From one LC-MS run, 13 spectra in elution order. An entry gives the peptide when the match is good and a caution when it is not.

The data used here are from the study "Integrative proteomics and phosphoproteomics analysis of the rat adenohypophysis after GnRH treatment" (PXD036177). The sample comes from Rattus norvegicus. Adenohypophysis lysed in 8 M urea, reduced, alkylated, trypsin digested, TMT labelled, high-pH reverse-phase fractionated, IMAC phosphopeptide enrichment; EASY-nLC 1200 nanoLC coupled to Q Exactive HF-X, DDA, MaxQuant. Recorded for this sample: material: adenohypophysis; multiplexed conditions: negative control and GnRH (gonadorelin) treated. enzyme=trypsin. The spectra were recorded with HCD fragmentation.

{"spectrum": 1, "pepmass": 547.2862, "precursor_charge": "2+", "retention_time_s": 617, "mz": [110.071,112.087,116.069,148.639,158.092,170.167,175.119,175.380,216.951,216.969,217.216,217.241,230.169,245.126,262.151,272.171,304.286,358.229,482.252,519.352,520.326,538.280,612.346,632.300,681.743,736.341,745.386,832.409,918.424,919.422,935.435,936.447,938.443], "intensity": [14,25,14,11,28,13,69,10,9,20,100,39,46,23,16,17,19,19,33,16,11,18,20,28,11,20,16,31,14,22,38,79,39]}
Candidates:
1. (tmt)-QNC(cam)LSSR	favoured, 75%
Peak annotations:
mz,ion
112.09,imm. R-NH3
158.09,y1-NH3
175.12,y1
230.17,tag ion
245.13,y2-NH3
262.15,y2
358.23,b1
538.28,precursor-H2O^2
632.30,b3
736.34,y6
745.39,b4

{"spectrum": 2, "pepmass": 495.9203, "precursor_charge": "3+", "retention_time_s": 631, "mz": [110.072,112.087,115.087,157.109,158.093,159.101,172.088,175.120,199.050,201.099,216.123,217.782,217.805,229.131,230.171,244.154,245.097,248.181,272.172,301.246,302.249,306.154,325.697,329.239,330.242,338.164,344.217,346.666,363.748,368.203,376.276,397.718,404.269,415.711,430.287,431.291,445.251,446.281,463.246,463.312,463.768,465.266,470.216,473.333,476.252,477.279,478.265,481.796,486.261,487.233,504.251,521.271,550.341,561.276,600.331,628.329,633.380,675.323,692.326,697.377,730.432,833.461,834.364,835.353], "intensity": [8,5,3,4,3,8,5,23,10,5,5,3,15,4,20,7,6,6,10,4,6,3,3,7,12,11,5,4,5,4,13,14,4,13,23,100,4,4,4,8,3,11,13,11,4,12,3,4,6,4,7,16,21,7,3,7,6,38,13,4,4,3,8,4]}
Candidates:
1. (tmt)-SM(ox)NNPM(ox)SSK(tmt)	probable, 90%
Peak annotations:
mz,ion
230.17,tag ion
376.28,y1
397.72,y5^2
446.28,y2-NH3
463.31,y2
550.34,y3
628.33,b4-CH4SO
633.38,y4-CH4SO
692.33,b4
697.38,y4
730.43,y5-CH4SO

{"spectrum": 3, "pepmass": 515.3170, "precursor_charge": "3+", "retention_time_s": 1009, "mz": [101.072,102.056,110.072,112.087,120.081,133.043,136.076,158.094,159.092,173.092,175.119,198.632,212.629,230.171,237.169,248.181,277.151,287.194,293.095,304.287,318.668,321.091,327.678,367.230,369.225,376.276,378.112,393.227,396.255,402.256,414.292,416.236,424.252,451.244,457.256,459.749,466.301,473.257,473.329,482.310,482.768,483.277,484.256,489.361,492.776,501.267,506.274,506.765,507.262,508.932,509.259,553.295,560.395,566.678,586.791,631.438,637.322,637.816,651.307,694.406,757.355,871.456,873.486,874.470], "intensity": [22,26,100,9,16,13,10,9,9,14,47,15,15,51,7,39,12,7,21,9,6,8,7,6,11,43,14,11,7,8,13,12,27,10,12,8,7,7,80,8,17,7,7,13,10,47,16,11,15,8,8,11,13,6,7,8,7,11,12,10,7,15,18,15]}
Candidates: no confident match

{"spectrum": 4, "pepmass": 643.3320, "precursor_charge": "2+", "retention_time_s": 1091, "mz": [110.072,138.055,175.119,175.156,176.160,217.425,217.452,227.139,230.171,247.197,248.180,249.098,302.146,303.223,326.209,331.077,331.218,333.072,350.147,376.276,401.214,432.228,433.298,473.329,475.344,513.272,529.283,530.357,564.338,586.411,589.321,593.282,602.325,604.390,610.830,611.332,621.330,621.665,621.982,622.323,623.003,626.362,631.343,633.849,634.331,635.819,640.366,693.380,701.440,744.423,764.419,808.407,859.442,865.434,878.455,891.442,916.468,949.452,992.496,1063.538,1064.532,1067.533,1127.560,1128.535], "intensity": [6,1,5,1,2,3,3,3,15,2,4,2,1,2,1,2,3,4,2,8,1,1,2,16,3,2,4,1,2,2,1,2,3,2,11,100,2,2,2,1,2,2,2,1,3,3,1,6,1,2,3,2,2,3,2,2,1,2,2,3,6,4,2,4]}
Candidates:
1. (tmt)-TM(ox)DEMGK(tmt)	probable, 90%
Peak annotations:
mz,ion
230.17,tag ion
303.22,a1
331.22,b1
376.28,y1
433.30,y2
529.28,b3-CH4SO
564.34,y3
593.28,b3
611.33,precursor-CH4SO^2
634.33,precursor-H2O^2
693.38,y4
808.41,y5
891.44,y6-CH4SO

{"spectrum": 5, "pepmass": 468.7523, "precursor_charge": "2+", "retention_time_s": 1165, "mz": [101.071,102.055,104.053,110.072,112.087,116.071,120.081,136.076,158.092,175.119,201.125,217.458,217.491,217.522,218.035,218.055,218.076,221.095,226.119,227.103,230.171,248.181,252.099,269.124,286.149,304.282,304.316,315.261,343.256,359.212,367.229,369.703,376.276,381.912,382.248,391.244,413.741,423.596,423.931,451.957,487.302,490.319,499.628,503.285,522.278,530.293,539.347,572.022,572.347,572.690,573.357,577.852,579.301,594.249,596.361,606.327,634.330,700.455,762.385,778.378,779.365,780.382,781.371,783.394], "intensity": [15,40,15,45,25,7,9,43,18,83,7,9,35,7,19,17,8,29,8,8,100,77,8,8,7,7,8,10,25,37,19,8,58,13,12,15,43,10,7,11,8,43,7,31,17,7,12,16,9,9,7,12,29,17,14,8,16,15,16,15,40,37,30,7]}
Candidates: unknown

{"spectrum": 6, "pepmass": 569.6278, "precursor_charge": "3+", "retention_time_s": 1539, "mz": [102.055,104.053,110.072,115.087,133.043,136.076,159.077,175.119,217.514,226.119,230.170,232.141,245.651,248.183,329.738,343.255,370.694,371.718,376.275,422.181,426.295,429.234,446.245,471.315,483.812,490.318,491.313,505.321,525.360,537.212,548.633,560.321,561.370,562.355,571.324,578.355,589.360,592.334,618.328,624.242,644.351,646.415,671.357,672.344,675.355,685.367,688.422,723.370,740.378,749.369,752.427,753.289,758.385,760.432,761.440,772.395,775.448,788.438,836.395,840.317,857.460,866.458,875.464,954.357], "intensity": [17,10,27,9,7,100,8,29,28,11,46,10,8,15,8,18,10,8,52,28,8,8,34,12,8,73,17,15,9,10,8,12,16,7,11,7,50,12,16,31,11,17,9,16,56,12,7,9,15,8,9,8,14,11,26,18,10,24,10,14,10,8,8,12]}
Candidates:
1. (tmt)-SEPQSLSNEALM(ox)R	probable, 90%
Peak annotations:
mz,ion
102.06,imm. E
104.05,imm. M
175.12,y1
230.17,tag ion
446.25,b2
571.32,y5-CH4SO
671.36,b4
685.37,y6-CH4SO
740.38,b5-H2O
749.37,y6
758.39,b5
772.40,y7-CH4SO
836.40,y7

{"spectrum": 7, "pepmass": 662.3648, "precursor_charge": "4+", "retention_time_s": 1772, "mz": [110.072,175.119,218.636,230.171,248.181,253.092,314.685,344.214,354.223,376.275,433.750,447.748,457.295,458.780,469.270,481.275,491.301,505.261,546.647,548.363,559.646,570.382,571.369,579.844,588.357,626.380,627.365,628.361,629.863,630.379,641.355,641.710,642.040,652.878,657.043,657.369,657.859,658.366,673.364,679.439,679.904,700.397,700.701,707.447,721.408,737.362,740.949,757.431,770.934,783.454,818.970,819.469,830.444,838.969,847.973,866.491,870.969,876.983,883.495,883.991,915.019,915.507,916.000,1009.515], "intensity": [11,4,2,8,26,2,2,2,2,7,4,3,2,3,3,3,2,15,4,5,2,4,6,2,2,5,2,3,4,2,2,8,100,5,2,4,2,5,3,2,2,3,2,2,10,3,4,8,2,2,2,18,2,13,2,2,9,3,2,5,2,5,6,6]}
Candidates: no reliable match

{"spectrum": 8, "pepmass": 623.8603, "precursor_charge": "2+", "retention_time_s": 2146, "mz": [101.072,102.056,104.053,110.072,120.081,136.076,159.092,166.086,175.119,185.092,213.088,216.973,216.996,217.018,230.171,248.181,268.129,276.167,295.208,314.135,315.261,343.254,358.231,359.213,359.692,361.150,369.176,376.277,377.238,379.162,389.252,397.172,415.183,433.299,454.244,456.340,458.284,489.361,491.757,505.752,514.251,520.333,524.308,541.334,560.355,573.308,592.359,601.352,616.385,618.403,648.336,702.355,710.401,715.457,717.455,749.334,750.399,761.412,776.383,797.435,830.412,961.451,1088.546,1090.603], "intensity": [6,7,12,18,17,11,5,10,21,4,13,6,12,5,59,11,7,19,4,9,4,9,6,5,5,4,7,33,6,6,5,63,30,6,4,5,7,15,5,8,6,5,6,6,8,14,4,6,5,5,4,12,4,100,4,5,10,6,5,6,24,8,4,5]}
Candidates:
1. (ac)-STTTVPELK(tmt)	probable, 90%
Peak annotations:
mz,ion
102.06,a1
213.09,b2-H2O
230.17,tag ion
314.14,b3-H2O
358.23,y4^2
376.28,y1
415.18,b4-H2O
489.36,y2
514.25,b5-H2O
618.40,y3
715.46,y4

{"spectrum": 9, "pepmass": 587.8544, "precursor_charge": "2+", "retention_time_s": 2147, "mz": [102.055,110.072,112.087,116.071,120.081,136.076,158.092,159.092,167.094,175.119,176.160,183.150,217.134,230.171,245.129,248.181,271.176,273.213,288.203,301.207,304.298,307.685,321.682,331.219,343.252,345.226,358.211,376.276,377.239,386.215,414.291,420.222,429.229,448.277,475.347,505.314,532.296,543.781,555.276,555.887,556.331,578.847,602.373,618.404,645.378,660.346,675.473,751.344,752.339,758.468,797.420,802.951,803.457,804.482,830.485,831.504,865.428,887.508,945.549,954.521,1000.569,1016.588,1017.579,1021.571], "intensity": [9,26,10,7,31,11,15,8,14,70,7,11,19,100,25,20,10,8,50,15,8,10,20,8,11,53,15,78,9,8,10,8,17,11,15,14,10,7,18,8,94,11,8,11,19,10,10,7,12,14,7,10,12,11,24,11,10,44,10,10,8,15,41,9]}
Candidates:
1. (tmt)-TSNLLEIR	probable, 85%
Peak annotations:
mz,ion
102.06,imm. E
112.09,imm. R-NH3
158.09,y1-NH3
175.12,y1
230.17,tag ion
271.18,y2-NH3
288.20,y2
331.22,b1
532.30,b3
578.85,precursor-H2O^2
645.38,b4
758.47,b5
887.51,b6

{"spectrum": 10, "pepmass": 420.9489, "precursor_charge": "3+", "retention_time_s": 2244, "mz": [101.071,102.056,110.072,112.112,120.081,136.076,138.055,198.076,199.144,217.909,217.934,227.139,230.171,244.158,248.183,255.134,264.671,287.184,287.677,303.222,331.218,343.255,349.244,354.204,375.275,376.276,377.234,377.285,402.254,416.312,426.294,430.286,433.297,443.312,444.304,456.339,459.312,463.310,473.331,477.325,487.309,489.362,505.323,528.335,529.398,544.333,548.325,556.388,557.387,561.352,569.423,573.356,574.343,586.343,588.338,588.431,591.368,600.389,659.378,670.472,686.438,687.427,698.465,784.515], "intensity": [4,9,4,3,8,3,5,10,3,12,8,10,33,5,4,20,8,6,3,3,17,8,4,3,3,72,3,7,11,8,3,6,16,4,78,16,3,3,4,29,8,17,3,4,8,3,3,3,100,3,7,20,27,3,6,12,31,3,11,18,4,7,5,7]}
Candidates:
1. (tmt)-TILLNTK(tmt)	probable, 90%
Peak annotations:
mz,ion
230.17,tag ion
287.18,y3-H2O^2
287.68,y3-NH3^2
303.22,a1
331.22,b1
376.28,y1
416.31,a2
426.29,b2-H2O
444.30,b2
459.31,y2-H2O
477.33,y2
529.40,a3
557.39,b3
573.36,y3-H2O
574.34,y3-NH3
591.37,y3
670.47,b4
686.44,y4-H2O
687.43,y4-NH3
784.52,b5

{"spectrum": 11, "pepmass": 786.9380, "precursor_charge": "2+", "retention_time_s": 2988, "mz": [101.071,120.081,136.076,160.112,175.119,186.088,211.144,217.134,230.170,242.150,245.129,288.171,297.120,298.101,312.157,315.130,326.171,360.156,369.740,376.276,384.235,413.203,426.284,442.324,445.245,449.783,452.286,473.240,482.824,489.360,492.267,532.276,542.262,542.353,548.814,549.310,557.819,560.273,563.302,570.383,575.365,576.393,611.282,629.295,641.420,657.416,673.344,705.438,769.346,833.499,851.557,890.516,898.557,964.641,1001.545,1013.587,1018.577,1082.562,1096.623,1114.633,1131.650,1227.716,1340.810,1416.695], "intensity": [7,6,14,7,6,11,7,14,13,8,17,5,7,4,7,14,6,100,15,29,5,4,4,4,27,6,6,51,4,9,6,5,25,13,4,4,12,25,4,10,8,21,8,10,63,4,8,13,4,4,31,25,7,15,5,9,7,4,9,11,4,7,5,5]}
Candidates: unassigned
Part of the spectrum fits: (tmt)-VLQSQLDTLLQGQESIK(tmt), 3+, precursor 786.80. Ions: y1 376.28, b2 442.32, y2 489.36, b3 570.38, y3 576.39, b4 657.42, y4 705.44, y6 890.52, b6 898.56, b7 1013.59, y7 1018.58, b8 1114.63, y8 1131.65, b9 1227.72

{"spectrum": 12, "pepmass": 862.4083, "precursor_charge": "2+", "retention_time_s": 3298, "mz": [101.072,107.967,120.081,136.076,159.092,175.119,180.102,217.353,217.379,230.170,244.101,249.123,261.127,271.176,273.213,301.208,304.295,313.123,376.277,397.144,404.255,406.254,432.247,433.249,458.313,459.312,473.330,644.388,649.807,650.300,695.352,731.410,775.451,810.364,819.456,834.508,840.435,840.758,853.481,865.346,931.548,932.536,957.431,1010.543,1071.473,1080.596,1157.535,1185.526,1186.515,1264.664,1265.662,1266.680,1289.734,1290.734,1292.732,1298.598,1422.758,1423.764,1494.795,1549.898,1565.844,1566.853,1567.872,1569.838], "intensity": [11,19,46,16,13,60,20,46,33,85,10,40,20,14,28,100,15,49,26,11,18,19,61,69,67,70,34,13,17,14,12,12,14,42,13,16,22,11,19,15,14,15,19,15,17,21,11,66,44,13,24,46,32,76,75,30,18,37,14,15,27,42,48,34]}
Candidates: unknown

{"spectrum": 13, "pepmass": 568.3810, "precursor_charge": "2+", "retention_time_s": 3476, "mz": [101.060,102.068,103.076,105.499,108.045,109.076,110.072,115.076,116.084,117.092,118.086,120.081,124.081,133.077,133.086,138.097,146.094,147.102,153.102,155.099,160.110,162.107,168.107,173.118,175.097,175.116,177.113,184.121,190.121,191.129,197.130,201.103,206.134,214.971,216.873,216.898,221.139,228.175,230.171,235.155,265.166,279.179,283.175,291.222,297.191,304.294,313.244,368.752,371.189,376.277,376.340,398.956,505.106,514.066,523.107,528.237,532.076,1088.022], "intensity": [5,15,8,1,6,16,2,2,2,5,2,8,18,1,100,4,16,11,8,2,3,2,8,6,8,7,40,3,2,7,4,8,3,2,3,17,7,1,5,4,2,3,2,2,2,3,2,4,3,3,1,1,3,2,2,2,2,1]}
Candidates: unassigned